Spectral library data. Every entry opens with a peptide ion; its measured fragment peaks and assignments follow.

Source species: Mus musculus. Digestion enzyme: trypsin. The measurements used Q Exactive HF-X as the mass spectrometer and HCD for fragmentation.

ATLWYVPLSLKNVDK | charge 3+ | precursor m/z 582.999
<127.087, 6>
<129.102, 57> [y1-H2O]
<130.065, 7>
<130.086, 9> [y1-NH3]
<132.081, 7>
<136.076, 23> [imm Y]
<141.102, 16>
<145.097, 17> [a2]
<147.113, 13> [y1]
<155.081, 11> [b2-H2O]
<159.092, 36> [imm W]
<169.133, 4> [int. VP-CO]
<170.060, 4>
<173.092, 17> [b2]
<183.149, 14> [int. PL-CO]
<185.165, 6>
<186.124, 7>
<187.087, 6>
<187.144, 14> [int. TL-CO]
<197.129, 5> [int. VP]
<199.181, 8>
<209.092, 5>
<211.144, 8> [int. PL]
<215.139, 7> [int. TL]
<226.119, 7>
<235.144, 27> [int. YV-CO]
<262.141, 7> [y2]
<263.140, 7> [int. YV]
<268.166, 25> [b3-H2O]
<272.176, 15> [int. LW-CO]
<283.176, 5>
<298.176, 5> [int. PLS]
<300.170, 22> [int. LW]
<302.812, 7>
<305.128, 9>
<322.155, 37> [int. WY-CO]
<350.150, 43> [int. WY]
<411.261, 4> [int. PLSL]
<428.288, 4>
<449.216, 8> [int. WYV]
<463.233, 12> [int. LWY]
<475.254, 10> [y4]
<482.269, 4>
<498.297, 7> [y9-H2O++]
<507.304, 83> [y9++]
<539.356, 6> [int. PLSLK]
<556.836, 17> [y10++]
<577.249, 7>
<603.340, 10> [y5]
<638.365, 7> [y11++]
<657.348, 7>
<716.430, 5> [y6]
<720.423, 4>
<729.368, 4>
<731.402, 7> [y12++]
<752.474, 8>
<803.460, 26> [y7]
<867.483, 7>
<916.545, 9> [y8]
<996.578, 5> [y9-NH3]
<1013.599, 100> [y9]
<1112.677, 12> [y10]
<1113.656, 5>
<1275.723, 7> [y11]
Assignment confidence: 99%

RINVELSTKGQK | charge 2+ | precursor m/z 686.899
<110.071, 10>
<129.102, 100> [y1-H2O]
<130.086, 12> [y1-NH3]
<136.076, 9>
<147.112, 51> [y1]
<149.044, 9>
<167.055, 9>
<204.134, 12>
<217.655, 45>
<221.085, 13>
<225.043, 22>
<239.095, 30>
<239.150, 14>
<241.092, 10>
<249.124, 19>
<252.131, 9>
<258.144, 27> [y2-NH3]
<275.170, 15> [y2]
<276.155, 14>
<297.155, 10>
<299.060, 12>
<301.056, 10>
<332.192, 64> [y3]
<341.017, 11>
<343.018, 10>
<355.070, 31>
<357.068, 49>
<359.029, 64>
<360.027, 48>
<361.025, 78>
<409.799, 10>
<412.184, 15>
<420.994, 12>
<429.088, 25>
<431.085, 72>
<439.218, 49>
<483.199, 19>
<484.187, 27>
<532.278, 16>
<540.809, 16> [b10-H2O++]
<549.818, 14> [b10++]
<558.329, 18>
<604.835, 11> [b11-H2O++]
<612.345, 23> [b5]
<613.846, 28> [b11++]
<614.345, 32> [b11++ isotope]
<622.853, 50>
<623.346, 23>
<628.843, 20>
<637.849, 24>
<664.881, 13>
<669.381, 10>
<669.880, 12>
<677.892, 60> [p-H2O++]
<678.387, 92> [p-NH3++]
<721.448, 11>
<725.430, 23> [b6]
<812.463, 18> [b7]
<840.494, 15>
<895.483, 9>
<913.510, 31> [b8]
<930.538, 11>
<1041.604, 60> [b9]
<1098.632, 14> [b10]
Assignment confidence: 99%